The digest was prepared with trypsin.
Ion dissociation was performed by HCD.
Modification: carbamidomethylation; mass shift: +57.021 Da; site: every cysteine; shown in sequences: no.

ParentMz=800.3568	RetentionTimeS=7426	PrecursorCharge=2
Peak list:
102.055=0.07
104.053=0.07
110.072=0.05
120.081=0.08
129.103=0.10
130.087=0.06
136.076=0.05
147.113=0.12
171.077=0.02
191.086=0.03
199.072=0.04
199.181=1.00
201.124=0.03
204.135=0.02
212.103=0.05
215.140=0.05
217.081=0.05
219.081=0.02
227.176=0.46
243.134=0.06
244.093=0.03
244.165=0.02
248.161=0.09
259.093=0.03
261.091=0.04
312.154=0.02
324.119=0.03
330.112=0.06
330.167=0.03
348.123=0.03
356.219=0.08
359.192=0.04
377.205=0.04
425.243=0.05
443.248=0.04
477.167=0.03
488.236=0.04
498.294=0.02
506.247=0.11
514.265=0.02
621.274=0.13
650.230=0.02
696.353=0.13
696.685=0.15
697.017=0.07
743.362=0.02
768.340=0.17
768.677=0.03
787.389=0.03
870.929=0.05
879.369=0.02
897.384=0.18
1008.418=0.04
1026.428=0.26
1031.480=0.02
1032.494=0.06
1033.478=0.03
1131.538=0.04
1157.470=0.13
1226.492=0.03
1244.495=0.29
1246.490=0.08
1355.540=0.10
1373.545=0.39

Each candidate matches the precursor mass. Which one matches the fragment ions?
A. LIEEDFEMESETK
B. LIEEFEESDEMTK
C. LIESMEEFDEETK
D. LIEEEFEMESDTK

C fits best.

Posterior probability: 99%
Fragment matches: 199.18 -> a(2) | 227.18 -> b(2) | 1373.55 -> y(11) | 1244.50 -> y(10) | 1026.43 -> y(8) | 897.38 -> y(7) | 768.34 -> y(6) | 1157.47 -> y(9) | 621.27 -> y(5) | 147.11 -> y(1) | 506.25 -> y(4) | 1355.54 -> y(11)-H2O | 129.10 -> y(1)-H2O | 248.16 -> y(2) | 356.22 -> b(3) | 120.08 -> imm(F) | 102.06 -> imm(E) | 104.05 -> imm(M) | 130.09 -> y(1)-NH3 | 243.13 -> int IE | 330.11 -> int ESM-H2O | 217.08 -> int ES | 425.24 -> b(4)-H2O | 215.14 -> int IE-CO | 443.25 -> b(4) | 261.09 -> int ME | 199.07 -> int ES-H2O | 1008.42 -> y(8)-H2O | 488.24 -> y(4)-H2O | 359.19 -> y(3)-H2O | 377.21 -> y(3) | 259.09 -> int EE | 1226.49 -> y(10)-H2O | 348.12 -> int ESM | 330.17 -> int IES | 191.09 -> int SM-CO | 477.17 -> int ESME | 312.15 -> int IES-H2O | 219.08 -> int SM | 879.37 -> y(7)-H2O